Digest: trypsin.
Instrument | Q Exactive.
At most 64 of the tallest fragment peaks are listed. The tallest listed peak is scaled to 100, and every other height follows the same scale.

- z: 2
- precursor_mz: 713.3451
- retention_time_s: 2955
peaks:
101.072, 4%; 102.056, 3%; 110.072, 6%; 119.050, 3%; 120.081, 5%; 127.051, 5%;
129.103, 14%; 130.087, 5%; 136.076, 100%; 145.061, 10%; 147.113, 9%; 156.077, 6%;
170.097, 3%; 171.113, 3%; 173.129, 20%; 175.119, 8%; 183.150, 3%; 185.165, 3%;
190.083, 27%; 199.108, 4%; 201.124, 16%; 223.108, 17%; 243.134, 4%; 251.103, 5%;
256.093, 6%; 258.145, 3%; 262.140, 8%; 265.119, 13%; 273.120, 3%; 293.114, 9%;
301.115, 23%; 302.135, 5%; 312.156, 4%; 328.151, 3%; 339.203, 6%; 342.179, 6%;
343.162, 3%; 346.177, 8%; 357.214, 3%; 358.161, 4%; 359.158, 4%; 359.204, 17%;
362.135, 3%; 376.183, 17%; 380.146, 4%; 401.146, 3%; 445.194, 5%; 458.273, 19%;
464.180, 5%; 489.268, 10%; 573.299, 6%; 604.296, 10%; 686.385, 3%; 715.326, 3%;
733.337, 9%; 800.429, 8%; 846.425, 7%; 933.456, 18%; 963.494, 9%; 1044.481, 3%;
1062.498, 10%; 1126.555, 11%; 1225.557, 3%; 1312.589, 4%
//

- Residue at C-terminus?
  The residue is lysine (K).

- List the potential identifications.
  LSYESLEDINDK [0.99]

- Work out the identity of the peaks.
  y1	147.113
y2	262.140
y3	376.183
y4	489.268
y5	604.296
y6	733.337
y7	846.425
y8	933.456
y9	1062.498
y10	1225.557
y11	1312.589
b2	201.124
y1-H2O	129.103
y1-NH3	130.087
y3-NH3	359.158
y6-H2O	715.326
y9-H2O	1044.481
b3-H2O	346.177
a2	173.129
internal SY-CO	223.108
internal LE	243.134
internal SY	251.103
internal YE-CO	265.119
internal YE	293.114
internal DIN	343.162
internal LED	358.161
internal SYE-H2O	362.135
internal SYE	380.146
internal SLED	445.194
E immonium	102.056
Y immonium	136.076

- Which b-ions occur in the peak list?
  b2.

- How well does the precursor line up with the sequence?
  Calculation gives m/z 713.3408, hence an error of +6.0 ppm.

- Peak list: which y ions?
  y1, y2, y3, y4, y5, y6, y7, y8, y9, y10 and y11.

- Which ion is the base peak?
  m/z 136.076 is assigned as Y immonium, that is, the immonium ion of tyrosine.